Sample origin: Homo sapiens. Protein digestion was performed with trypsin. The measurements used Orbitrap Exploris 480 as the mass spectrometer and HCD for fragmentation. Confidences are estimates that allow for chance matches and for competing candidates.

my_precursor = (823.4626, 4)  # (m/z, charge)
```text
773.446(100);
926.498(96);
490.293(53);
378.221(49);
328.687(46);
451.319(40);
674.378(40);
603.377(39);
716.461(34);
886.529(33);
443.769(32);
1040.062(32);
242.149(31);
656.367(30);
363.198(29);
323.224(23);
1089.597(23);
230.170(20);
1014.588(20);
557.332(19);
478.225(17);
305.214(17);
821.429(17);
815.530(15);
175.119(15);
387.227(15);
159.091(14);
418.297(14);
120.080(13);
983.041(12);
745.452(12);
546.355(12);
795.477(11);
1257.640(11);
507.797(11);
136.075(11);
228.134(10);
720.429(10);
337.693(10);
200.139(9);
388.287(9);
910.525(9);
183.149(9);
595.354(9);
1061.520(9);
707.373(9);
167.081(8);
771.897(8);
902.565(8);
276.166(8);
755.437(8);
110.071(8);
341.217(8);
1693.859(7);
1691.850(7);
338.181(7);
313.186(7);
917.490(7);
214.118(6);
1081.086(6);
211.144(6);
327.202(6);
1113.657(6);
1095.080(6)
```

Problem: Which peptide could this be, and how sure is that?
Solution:
1. (tmtpro)-GQPSVLQVVNLPIVERPVC(triox)K(tmtpro)DSTR, high

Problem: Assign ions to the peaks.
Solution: y_1 175.12 | y_2 276.17 | y_3 363.20 | y_4 478.23 | y_5 910.53 | y_6 1061.52 | y_8 1257.64 | y_9(2+) 707.37 | y_10(2+) 771.90 | y_11(2+) 821.43 | y_13(2+) 926.50 | y_14(2+) 983.04 | y_15(2+) 1040.06 | y_16(2+) 1089.60 | b_2 490.29 | b_4 674.38 | b_5 773.45 | b_6 886.53 | b_7 1014.59 | b_8 1113.66 | y_13-H2O(2+) 917.49 | y_16-NH3(2+) 1081.09 | b_4-H2O 656.37 | b_5-H2O 755.44 | a_5 745.45 | internal LP-CO 183.15 | internal QV-CO 200.14 | internal LP 211.14 | internal VN 214.12 | internal QV 228.13 | internal LQ 242.15 | internal VVN 313.19 | internal QVV 327.20 | internal VLQ 341.22 | internal PIVER 595.35 | whole tag 305.21

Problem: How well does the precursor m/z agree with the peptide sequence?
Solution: m/z (calc) = 823.4651; error = -3.1 ppm.